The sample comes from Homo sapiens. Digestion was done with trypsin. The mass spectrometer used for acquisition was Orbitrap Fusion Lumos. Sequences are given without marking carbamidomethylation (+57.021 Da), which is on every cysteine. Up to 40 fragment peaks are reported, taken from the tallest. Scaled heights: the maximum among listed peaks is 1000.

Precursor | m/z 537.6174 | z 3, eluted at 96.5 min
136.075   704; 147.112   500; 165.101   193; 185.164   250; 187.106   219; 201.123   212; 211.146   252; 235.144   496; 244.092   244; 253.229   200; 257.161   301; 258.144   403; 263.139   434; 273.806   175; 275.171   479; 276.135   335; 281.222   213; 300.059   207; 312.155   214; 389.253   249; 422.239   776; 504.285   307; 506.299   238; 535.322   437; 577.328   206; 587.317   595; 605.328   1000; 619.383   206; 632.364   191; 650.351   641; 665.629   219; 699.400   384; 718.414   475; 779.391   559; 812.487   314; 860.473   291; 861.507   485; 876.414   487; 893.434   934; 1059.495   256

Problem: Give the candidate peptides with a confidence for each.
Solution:
* KLFDTLNEDLFQK - high, 99%

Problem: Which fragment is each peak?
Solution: 147.11 y1 | 244.09 internal NE | 257.16 y2-H2O | 258.14 y2-NH3 | 275.17 y2 | 276.14 internal FQ | 389.25 b3 | 422.24 y3 | 504.29 b4 | 535.32 y4 | 587.32 b5-H2O | 605.33 b5 | 650.35 y5 | 718.41 b6 | 779.39 y6 | 876.41 y7-NH3 | 893.43 y7 | 1059.50 b9-NH3

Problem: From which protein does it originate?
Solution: Heat shock 70 kDa protein 13 (HSPA13, P48723), residues 368 to 380.

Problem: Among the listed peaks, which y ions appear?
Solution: y1, y2, y3, y4, y5, y6 and y7.

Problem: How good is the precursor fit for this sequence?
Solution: The computed m/z is 537.6190; the error is therefore -3.0 ppm.

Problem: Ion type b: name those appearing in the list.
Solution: b3, b4, b5 and b6.